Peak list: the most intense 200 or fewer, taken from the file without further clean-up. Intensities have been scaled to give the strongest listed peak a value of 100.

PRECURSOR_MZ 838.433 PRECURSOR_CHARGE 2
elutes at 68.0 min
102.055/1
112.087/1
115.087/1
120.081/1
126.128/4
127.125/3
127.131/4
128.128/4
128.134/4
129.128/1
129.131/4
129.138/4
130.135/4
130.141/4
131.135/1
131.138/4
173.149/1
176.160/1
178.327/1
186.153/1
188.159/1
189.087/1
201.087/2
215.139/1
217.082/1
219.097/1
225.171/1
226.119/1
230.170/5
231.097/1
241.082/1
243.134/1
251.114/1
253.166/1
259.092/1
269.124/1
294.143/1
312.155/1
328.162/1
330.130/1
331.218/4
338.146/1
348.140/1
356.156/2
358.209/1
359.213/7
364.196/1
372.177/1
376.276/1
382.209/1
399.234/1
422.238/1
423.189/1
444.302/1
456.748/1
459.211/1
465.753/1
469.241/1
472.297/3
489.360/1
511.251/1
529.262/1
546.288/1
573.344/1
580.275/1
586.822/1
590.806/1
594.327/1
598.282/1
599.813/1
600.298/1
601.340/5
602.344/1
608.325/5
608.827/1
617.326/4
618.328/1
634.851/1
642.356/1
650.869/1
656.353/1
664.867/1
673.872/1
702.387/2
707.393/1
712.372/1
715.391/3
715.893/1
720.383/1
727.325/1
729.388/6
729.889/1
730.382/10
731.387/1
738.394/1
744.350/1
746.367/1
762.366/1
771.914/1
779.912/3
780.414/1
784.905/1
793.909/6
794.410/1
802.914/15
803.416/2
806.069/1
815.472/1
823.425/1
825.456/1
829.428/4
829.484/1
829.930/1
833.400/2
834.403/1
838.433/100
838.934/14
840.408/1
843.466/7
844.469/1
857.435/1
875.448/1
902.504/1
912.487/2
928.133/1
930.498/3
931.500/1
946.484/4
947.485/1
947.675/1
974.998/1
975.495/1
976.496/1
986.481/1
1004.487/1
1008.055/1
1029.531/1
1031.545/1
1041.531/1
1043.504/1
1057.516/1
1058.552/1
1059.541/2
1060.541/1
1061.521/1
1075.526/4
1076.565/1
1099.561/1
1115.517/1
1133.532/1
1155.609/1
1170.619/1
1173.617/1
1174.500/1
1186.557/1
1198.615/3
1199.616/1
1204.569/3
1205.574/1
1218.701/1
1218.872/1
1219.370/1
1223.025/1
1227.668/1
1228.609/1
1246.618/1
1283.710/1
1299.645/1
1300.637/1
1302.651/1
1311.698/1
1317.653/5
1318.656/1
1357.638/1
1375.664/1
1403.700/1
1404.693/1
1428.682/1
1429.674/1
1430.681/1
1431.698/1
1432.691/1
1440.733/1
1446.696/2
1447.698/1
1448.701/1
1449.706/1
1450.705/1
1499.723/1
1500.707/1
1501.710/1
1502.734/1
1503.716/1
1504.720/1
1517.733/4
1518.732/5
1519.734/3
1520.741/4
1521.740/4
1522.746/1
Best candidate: [TMT6plex]-ELEELSERLEEA
Confidence: 50%
Other contenders: [TMT6plex]-ELEEISERLEEA, 50%
Observed mass: 1674.851 Da
Interpreted peaks (first sequence):
219.097  y2
348.140  y3
617.326  y5
746.367  y6
833.400  y7
946.484  y8
1075.526  y9
1204.569  y10
1317.653  y11
359.213  b1
472.297  b2
601.340  b3
730.382  b4
843.466  b5
930.498  b6
1059.541  b7
608.325  b8++
664.867  b9++
729.388  b10++
793.909  b11++
201.087  y2-H2O
330.130  y3-H2O
600.298  y5-NH3
1057.516  y9-H2O
529.262  y9-H2O++
1186.557  y10-H2O
1299.645  y11-H2O
712.372  b4-H2O
825.456  b5-H2O
912.487  b6-H2O
1041.531  b7-H2O
1198.615  b8-NH3
599.813  b8-NH3++
1311.698  b9-NH3
656.353  b9-NH3++
1440.733  b10-NH3
720.383  b10-H2O++
784.905  b11-H2O++
331.218  a1
444.302  a2
573.344  a3
702.387  a4
815.472  a5
902.504  a6
1031.545  a7
829.428  precursor-H2O++
838.433  precursor++
189.087  internal-SE-CO
215.139  internal-LE-CO
217.082  internal-SE
231.097  internal-EE-CO
241.082  internal-EE-H2O
243.134  internal-LE
259.092  internal-EE
372.177  internal-LEE
399.234  internal-ERL
459.211  internal-EELS
102.055  imm(E)
112.087  imm(R-NH3)
230.170  whole tag
126.128  reporter ion
127.125  reporter ion
127.131  reporter ion
128.128  reporter ion
128.134  reporter ion
129.128  reporter ion
129.131  reporter ion
129.138  reporter ion
130.135  reporter ion
130.141  reporter ion
131.135  reporter ion
131.138  reporter ion
602.344  b3 isotope
608.827  b8++ isotope
618.328  y5 isotope
729.889  b10++ isotope
731.387  b4 isotope
794.410  b11++ isotope
829.930  precursor-H2O++ isotope
834.403  y7 isotope
838.934  precursor++ isotope
844.469  b5 isotope
931.500  b6 isotope
947.485  y8 isotope
1060.541  b7 isotope
1199.616  b8-NH3 isotope
1205.574  y10 isotope
1318.656  y11 isotope

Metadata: Source organism: Mus musculus. Conditions of this sample: strain: C57BL/6J; material: quadriceps muscle; extract: TiO2 phosphopeptide enrichment (acetyl-lysine flow-through); sex: male; mixed groups: young, aged, aged + Corylin, pooled reference. Enzyme: trypsin. Acquired on Orbitrap Fusion Lumos.